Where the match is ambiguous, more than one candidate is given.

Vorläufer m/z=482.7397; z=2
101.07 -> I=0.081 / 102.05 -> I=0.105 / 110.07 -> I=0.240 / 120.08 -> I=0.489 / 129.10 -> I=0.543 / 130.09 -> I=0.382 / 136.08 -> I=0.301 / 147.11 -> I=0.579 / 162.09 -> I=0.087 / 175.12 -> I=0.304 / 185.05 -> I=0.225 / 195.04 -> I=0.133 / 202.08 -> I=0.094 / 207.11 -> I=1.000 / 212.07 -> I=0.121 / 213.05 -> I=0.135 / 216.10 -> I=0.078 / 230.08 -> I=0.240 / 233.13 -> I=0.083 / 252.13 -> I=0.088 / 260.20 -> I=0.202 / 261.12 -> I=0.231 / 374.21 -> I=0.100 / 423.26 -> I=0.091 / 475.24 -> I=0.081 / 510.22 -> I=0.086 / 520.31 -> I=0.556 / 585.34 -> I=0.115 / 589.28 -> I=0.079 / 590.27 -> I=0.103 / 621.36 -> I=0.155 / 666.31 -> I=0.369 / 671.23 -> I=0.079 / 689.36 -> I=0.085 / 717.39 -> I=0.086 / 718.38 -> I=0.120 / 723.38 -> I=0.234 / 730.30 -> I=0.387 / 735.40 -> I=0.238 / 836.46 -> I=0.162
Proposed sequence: DNNTPYIK
P(correct): 0.99
PTMs: none | Theoretical neutral mass: 963.4662 Da | Intensity explained: 44% | Backbone bonds with an ion: 6 of 7 | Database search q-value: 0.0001 | Measured neutral mass: 963.465 Da | Residues whose order the peaks leave open: D1-N2
Ion assignments:
101.07 -> I=0.081 "?" / 102.05 -> I=0.105 "?" / 110.07 -> I=0.240 "?" / 120.08 -> I=0.489 "?" / 129.10 -> I=0.543 "y1-18" / 130.09 -> I=0.382 "y1-17" / 136.08 -> I=0.301 "immonium Y" / 147.11 -> I=0.579 "y1" / 162.09 -> I=0.087 "?" / 175.12 -> I=0.304 "?" / 185.05 -> I=0.225 "?" / 195.04 -> I=0.133 "?" / 202.08 -> I=0.094 "a2" / 207.11 -> I=1.000 "?" / 212.07 -> I=0.121 "b2-18" / 213.05 -> I=0.135 "b2-17" / 216.10 -> I=0.078 "?" / 230.08 -> I=0.240 "b2" / 233.13 -> I=0.083 "?" / 252.13 -> I=0.088 "?" / 260.20 -> I=0.202 "y2" / 261.12 -> I=0.231 "?" / 374.21 -> I=0.100 "PYI internal" / 423.26 -> I=0.091 "y3" / 475.24 -> I=0.081 "?" / 510.22 -> I=0.086 "?" / 520.31 -> I=0.556 "y4" / 585.34 -> I=0.115 "?" / 589.28 -> I=0.079 "?" / 590.27 -> I=0.103 "?" / 621.36 -> I=0.155 "y5" / 666.31 -> I=0.369 "?" / 671.23 -> I=0.079 "?" / 689.36 -> I=0.085 "?" / 717.39 -> I=0.086 "y6-18" / 718.38 -> I=0.120 "y6-17" / 723.38 -> I=0.234 "?" / 730.30 -> I=0.387 "?" / 735.40 -> I=0.238 "y6" / 836.46 -> I=0.162 "?"

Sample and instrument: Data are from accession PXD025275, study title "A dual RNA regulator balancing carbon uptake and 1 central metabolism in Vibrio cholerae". Sample: Vibrio cholerae O1 biovar El Tor str. N16961. Digestion was done with trypsin. MS2 spectra: HCD, acquired on Q Exactive Plus.